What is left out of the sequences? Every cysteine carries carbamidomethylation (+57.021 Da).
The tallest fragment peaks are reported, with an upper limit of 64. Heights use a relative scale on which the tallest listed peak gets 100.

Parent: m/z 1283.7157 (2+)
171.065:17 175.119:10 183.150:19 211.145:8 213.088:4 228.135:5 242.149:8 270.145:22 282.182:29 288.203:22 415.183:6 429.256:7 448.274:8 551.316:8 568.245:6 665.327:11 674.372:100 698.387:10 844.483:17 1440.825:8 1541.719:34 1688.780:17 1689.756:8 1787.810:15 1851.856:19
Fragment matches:
  448.274 y4
  674.372 y6
  844.483 y8
  1440.825 y13
  270.145 b3
  551.316 b6
  698.387 b7
  242.149 a3
  183.150 int PI-CO
  211.145 int PI
  228.135 int LN
  282.182 int PIA
  415.183 int PETS
Assignment: (+42.01)-AGVPIAFSEVLNLQQLGIPETSIK (fairly confident, 90%)
Mods: acetylation on the N-terminus; Theoretical neutral mass: 2565.4054 Da; Precursor mass error: +4.5 ppm; Explained intensity: 59%; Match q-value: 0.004; Protein: Clathrin heavy chain (CHC, B8C8U9); Location: 2-25; Neutral mass: 2565.417 Da; Stretches of unproven order: A1-V3, P4-A6, S8-L11, N12-L16, G17-I18, P19-E20, T21-K24

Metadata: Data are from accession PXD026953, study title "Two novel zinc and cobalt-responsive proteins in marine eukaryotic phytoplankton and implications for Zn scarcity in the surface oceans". Sample details: organism: Thalassiosira pseudonana; strain: CCMP1335; material: whole cells; treatment: cobalt added (no zinc); time: log phase; medium: EDTA-buffered trace metal seawater medium. Digestion: trypsin. The data come from Q Exactive.